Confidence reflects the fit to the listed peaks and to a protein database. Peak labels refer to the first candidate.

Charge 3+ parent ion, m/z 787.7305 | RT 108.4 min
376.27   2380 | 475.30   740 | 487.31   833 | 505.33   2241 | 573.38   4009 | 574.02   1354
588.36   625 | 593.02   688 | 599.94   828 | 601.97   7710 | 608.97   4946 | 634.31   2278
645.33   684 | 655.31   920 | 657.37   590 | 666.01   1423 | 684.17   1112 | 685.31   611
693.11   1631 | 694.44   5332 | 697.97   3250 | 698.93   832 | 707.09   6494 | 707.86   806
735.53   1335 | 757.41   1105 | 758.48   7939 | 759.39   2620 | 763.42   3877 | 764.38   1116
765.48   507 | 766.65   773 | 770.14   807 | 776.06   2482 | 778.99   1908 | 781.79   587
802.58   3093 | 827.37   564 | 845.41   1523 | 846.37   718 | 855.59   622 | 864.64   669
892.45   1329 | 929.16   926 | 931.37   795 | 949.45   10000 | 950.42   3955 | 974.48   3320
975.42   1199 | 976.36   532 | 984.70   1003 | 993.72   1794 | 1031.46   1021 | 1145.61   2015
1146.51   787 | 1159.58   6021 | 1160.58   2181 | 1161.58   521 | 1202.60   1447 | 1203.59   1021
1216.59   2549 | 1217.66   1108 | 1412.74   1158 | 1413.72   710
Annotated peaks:
376.27 → y1
505.33 → y2
634.31 → y3
763.42 → y4
892.45 → y5
949.45 → y6
475.30 → y6++
1145.61 → y8
573.38 → y8++
1202.60 → y9
601.97 → y9++
666.01 → y10++
694.44 → y11++
802.58 → y13++
487.31 → b2
588.36 → b3
645.33 → b4
758.48 → b5
845.41 → b6
974.48 → b7
1159.58 → b9
1216.59 → b10
608.97 → b10++
1412.74 → b12
707.09 → b12++
735.53 → b13++
864.64 → b15++
931.37 → y6-H2O
593.02 → y9-H2O++
827.37 → b6-H2O
599.94 → b10-H2O++
697.97 → b12-H2O++
855.59 → b15-H2O++
984.70 → b17-H2O++
929.16 → b16++ or y16-H2O++
993.72 → b17++ or y17-H2O++
1031.46 → b8 or y7-NH3
781.79 → precursor-H2O+++
759.39 → b5 isotope
764.38 → y4 isotope
846.37 → b6 isotope
950.42 → y6 isotope
975.42 → b7 isotope
1146.51 → y8 isotope
1160.58 → b9 isotope
1203.59 → y9 isotope
1217.66 → b10 isotope
1413.72 → b12 isotope
Assignment: [+229.1629]-QETGISEGQGPVGEEEEK[+229.1629]
Match confidence: 99%
Calculated mass: 2360.1749 Da
Mass error: -2.2 ppm
Share of listed intensity explained: 87%
Cleavages seen: 15 of 17
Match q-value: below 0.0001
Measured neutral mass: 2360.170 Da
Order taken from the database: Q1-E2, P11-V12

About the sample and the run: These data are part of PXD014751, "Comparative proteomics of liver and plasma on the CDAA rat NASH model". Organism(s): Rattus norvegicus. Experimental condition: strain: Han Wistar (RjHan:WI); time: 12 weeks on diet; diet: CDAA and CSAA animals mixed in one TMT plex. The digestion used trypsin. The mass spectrometer used was Orbitrap Fusion Lumos, with CID as the fragmentation method. Fragment m/z values are accurate only to about 0.5.